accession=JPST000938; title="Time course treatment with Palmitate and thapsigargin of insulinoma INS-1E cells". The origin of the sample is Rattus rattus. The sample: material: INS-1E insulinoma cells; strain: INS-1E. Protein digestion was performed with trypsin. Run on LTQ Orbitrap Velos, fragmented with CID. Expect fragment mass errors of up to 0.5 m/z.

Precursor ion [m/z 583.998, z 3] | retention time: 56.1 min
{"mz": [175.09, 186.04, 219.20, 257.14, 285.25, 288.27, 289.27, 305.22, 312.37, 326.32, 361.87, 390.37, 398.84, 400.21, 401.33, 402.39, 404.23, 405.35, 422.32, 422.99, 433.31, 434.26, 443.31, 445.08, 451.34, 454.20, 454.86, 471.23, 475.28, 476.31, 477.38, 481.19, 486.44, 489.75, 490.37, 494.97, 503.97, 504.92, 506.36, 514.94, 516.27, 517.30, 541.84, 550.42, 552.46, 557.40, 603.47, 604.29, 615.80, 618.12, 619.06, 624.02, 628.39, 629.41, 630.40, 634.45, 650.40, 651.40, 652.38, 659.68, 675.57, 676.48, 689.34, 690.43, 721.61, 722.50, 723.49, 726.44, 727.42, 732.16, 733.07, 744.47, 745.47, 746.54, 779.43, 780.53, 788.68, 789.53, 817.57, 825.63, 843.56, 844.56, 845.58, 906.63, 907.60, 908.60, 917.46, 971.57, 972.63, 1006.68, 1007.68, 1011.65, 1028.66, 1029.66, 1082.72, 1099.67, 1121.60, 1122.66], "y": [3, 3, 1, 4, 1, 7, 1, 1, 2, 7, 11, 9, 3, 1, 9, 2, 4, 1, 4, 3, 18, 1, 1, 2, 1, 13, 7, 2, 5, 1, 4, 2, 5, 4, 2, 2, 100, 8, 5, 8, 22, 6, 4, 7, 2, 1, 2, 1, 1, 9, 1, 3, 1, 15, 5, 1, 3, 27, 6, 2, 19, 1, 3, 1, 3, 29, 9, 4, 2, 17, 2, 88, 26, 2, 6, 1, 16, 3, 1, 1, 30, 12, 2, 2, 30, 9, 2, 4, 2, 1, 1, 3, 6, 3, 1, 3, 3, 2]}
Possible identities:
- (itraq8)-QAFAGQVDLDLLR	high
Calculated mass: 1748.9728 Da | Intensity explained: 82% | Backbone bonds with an ion: 12 of 12 | Order taken from the database: none
Peak annotations: y1 (175.09) | y2 (288.27) | y3 (401.33) | y4 (516.27) | y5 (629.41) | y6 (744.47) | y7 (843.56) | y7²⁺ (422.32) | y8 (971.57) | y9 (1028.66) | y9²⁺ (514.94) | y10 (1099.67) | y10²⁺ (550.42) | y11²⁺ (624.02) | b1 (433.31) | b3 (651.40) | b4 (722.50) | b4²⁺ (361.87) | b5 (779.43) | b5²⁺ (390.37) | b6 (907.60) | b6²⁺ (454.20) | b7²⁺ (503.97) | b8 (1121.60) | b9²⁺ (618.12) | b10²⁺ (675.57) | b11²⁺ (732.16) | b12²⁺ (788.68) | y6-H2O (726.44) | y12-H2O²⁺ (650.40) | y3 M+1 (402.39) | b1 M+1 (434.26) | y4 M+1 (517.30) | y5 M+1 (630.40) | b3 M+1 (652.38) | b4 M+1 (723.49) | y6-H2O M+1 (727.42) | y6 M+1 (745.47) | b5 M+1 (780.53) | y7 M+1 (844.56) | b6 M+1 (908.60) | y8 M+1 (972.63) | y9 M+1 (1029.66) | b8 M+1 (1122.66)